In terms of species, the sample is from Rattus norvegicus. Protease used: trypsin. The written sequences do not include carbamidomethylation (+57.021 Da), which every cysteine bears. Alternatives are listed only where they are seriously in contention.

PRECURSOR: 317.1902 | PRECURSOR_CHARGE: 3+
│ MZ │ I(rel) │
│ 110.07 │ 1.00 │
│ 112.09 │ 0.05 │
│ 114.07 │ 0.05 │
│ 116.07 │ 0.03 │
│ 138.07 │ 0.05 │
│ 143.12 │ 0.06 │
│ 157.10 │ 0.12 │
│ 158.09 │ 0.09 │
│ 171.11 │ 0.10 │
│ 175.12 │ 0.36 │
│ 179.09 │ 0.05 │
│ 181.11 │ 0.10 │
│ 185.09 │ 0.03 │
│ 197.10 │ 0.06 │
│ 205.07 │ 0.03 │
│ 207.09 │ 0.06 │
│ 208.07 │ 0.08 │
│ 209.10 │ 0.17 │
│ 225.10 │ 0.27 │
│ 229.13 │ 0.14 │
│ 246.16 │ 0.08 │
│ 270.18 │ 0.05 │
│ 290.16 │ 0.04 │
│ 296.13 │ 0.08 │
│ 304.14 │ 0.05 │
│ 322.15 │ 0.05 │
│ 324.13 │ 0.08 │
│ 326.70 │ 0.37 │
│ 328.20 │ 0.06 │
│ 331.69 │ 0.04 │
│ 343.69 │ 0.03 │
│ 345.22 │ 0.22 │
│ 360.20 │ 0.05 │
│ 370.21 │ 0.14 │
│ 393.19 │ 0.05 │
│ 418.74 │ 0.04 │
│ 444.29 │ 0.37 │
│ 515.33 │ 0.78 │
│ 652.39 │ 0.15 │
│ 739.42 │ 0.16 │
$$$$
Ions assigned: 110.07 is Imm-H | 112.09 is Imm-R-NH3 | 143.12 is internal-AV-CO | 157.10 is internal-PS-CO | 158.09 is y1-NH3 | 171.11 is internal-AV | 175.12 is y1 | 181.11 is internal-HA-CO | 185.09 is internal-PS | 197.10 is internal-SH-CO | 207.09 is internal-SH-H2O | 209.10 is internal-HA | 225.10 is internal-SH | 229.13 is y2-NH3 | 246.16 is y2 | 270.18 is a3 | 296.13 is internal-SHA | 304.14 is internal-PSH-H2O | 322.15 is internal-PSH | 326.70 is y6++ | 328.20 is y3-NH3 | 345.22 is y3 | 370.21 is y7++ | 393.19 is internal-PSHA | 418.74 is y8++ | 444.29 is y4 | 515.33 is y5 | 652.39 is y6 | 739.42 is y7
Proposed peptide: IPSHAVVAR
Conf.: very strong, 99%
Lower-ranked matches: none in contention
Molecular formula: C42H72N14O11
Theoretical neutral mass: 948.5505 Da
Error: -1.8 ppm
Intensity explained: 91%
Measured neutral mass: 948.549 Da
Residues the ladder does not order: none